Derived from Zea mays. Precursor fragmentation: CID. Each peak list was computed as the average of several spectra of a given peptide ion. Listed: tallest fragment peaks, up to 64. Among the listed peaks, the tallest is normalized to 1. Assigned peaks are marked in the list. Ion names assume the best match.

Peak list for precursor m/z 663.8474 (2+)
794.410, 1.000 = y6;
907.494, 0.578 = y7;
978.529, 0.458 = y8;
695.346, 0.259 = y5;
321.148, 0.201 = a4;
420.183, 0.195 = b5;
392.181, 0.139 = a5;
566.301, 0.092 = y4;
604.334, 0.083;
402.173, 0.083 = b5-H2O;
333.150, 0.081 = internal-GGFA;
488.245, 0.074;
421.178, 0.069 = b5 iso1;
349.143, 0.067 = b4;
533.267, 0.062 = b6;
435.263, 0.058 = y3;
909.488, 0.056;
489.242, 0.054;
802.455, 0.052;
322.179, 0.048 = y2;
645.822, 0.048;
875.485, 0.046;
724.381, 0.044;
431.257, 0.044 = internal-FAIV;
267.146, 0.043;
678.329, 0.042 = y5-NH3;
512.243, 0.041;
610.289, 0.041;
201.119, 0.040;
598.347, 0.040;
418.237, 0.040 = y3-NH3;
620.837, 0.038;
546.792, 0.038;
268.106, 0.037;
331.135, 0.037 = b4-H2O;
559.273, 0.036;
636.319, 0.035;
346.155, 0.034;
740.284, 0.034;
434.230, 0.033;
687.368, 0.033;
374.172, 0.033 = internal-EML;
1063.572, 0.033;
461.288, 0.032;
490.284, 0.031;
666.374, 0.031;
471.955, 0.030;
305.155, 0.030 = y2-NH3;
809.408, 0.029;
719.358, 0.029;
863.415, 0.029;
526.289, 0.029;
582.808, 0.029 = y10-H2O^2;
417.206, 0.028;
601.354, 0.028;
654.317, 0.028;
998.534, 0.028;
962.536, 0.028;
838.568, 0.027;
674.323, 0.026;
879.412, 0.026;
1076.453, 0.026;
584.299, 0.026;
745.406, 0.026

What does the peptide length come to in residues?
12 residues long.

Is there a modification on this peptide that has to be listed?
Negative.

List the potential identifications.
SGGFAIVEMLFR (very strong, 99%)

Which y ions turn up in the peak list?
y2, y3, y4, y5, y6, y7 and y8.

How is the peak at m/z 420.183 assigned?
For m/z 420.183, the assignment is b5: the first 5 residues (SGGFA), charge 1+.

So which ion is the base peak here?
m/z 794.410 is due to y6, that is, the last 6 residues (VEMLFR), charge 1+.

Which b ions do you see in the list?
b4, b5 and b6.